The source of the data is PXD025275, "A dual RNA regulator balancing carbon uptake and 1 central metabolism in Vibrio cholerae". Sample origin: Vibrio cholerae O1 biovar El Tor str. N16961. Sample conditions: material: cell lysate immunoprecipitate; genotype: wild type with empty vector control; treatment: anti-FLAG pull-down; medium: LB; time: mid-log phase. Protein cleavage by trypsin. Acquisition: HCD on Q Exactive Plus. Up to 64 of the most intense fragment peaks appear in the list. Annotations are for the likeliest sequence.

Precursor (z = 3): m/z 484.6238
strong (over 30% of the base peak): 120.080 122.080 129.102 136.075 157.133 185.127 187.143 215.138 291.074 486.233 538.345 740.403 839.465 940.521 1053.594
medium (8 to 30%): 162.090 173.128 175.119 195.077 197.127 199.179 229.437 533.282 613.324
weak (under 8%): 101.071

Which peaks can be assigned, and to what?
157.133 a2, 175.119 y1, 185.127 b2, 538.345 y4, 740.403 y6, 839.465 y7, 940.521 y8, 1053.594 y9

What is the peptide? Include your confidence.
- ALTILTVSDHILR: 0.99

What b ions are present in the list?
b2.

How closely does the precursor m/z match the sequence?
Since the calculated m/z is 484.6242, the error works out to -0.8 ppm.

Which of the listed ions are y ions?
y1, y4, y6, y7, y8 and y9.